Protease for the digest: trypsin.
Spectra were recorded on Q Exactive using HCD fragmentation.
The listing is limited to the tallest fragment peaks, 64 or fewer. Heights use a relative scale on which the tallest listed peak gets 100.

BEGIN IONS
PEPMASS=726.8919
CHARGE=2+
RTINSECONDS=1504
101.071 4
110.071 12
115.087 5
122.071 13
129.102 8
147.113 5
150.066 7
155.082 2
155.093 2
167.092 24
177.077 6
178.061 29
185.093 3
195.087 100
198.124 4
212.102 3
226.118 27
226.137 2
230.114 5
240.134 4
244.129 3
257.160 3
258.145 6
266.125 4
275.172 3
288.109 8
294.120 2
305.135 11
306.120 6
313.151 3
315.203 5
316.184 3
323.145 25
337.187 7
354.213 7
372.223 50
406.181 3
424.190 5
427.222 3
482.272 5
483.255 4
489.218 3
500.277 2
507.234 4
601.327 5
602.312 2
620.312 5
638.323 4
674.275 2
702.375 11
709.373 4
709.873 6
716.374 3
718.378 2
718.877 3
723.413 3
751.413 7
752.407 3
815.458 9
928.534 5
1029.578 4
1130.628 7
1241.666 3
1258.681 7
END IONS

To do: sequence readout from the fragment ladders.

Charge 2+ and m/z 726.8919 put the neutral mass of the precursor at 1451.769 Da.

y ions in order from the C-terminus, measured from water plus a proton (19.018):
y1 147.113: +128.095 = K
y2 275.172: +128.059 = Q
y3 372.223: +97.051 = P
y4 500.277: +128.054 = Q
y5 601.327: +101.050 = T
y6 702.375: +101.048 = T
y7 815.458: +113.083 = L/I
y8 928.534: +113.076 = L/I
y9 1029.578: +101.044 = T
y10 1130.628: +101.050 = T
y11 1258.681: +128.053 = Q
Gap between the last y ion and the whole peptide (MH+): 194.10 = a gap, perhaps G + H, or P + P

b series, reading in from the N-terminus, initial value a proton (1.007):
b2 195.087: +194.080 = a gap, perhaps G + H
b3 323.145: +128.058 = Q
b4 424.190: +101.045 = T
b6 638.323: +214.133 = a gap, perhaps L/I + T
b7 751.413: +113.090 = L/I

Reading, N- to C-terminus: (194.080 Da)QTTLLTTQPQK (unresolved stretches are given as masses). Leu and Ile weigh the same, so both are written L.

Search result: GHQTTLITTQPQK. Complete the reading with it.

GH weighs 194.080, for the gap of 194.080.
The whole peptide comes to 1451.773 Da, against 1451.769 measured.

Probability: 99%
Peak identities: 195.087 is b2, 372.223 is y3, 226.118 is int QP, 323.145 is b3, 167.092 is a2, 110.071 is imm(H), 702.375 is y6, 305.135 is b3-H2O, 815.458 is y7, 129.102 is y1-H2O, 751.413 is b7, 1130.628 is y10, 1258.681 is y11, 354.213 is y3-H2O, 306.120 is b3-NH3, 177.077 is b2-H2O, 258.145 is y2-NH3, 230.114 is int QT, 928.534 is y8, 620.312 is b6-H2O, 482.272 is y4-H2O, 147.113 is y1, 601.327 is y5, 424.190 is b4, 483.255 is y4-NH3, 198.124 is int QP-CO, 638.323 is b6, 507.234 is b5-H2O, 1029.578 is y9, 101.071 is imm(Q), 266.125 is int HQ, 1241.666 is y11-NH3, 257.160 is y2-H2O, 316.184 is int TTL, 718.877 is precursor-NH3²⁺ M+1, 275.172 is y2, 212.102 is int QT-H2O, 406.181 is b4-H2O, 723.413 is a7, 718.378 is precursor-NH3²⁺, 500.277 is y4